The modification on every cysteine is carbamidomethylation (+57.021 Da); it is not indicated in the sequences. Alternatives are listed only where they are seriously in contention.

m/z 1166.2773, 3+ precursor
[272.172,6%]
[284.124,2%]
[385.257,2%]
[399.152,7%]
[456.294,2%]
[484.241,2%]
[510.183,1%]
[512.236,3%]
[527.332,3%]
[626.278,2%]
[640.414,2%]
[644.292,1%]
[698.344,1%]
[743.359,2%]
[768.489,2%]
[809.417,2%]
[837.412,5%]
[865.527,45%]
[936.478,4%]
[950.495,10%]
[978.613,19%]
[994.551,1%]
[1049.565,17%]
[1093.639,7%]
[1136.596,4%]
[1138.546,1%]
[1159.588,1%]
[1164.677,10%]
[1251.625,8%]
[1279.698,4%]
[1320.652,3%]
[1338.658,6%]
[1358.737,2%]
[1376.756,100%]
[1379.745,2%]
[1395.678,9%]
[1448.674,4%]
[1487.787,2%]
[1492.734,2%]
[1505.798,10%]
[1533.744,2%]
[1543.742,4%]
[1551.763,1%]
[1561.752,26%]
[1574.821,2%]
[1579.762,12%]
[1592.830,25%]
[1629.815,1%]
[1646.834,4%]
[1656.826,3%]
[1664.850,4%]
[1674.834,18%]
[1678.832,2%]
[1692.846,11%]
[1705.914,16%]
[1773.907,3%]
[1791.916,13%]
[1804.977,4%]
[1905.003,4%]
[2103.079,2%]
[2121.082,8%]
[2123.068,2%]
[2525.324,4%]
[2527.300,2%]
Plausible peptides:
- IGESELAHIVSDSGPSLVLSEPDADLPGALAALPR - confident, 99%
PTMs: none | Formula: C153H250N40O53 | Mass error: +0.1 ppm | Explained intensity: 90% | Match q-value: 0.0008 | Observed mass: 3495.810 Da
Peak identities:
- y2, 272.172
- internal PDA, 284.124
- y3, 385.257
- internal PDAD, 399.152
- y4, 456.294
- internal PDADL, 512.236
- y5, 527.332
- y6, 640.414
- b14 2+, 698.344
- a8, 809.417
- b8, 837.412
- y9, 865.527
- b9, 950.495
- y10, 978.613
- b10, 1049.565
- y11, 1093.639
- b11, 1136.596
- y12, 1164.677
- b12, 1251.625
- y13, 1279.698
- b13-H2O, 1320.652
- b13, 1338.658
- y14-H2O, 1358.737
- y14, 1376.756
- b14, 1395.678
- y15-H2O, 1487.787
- b15, 1492.734
- y15, 1505.798
- a16, 1551.763
- b16-H2O, 1561.752
- y16-H2O, 1574.821
- b16, 1579.762
- y16, 1592.830
- a17, 1664.850
- b17-H2O, 1674.834
- b17, 1692.846
- y17, 1705.914
- b18-H2O, 1773.907
- b18, 1791.916
- y18, 1804.977
- b19, 1905.003
- b21-H2O, 2103.079
- b21, 2121.082

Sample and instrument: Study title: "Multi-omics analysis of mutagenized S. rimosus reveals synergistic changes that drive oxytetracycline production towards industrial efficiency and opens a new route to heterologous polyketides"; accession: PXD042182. Origin (species): Streptomyces rimosus subsp. rimosus. The sample: material: cells. Digestion: trypsin. Instrument: Q Exactive HF. Where isotope peaks gave a fragment's charge, it was converted to its singly charged m/z.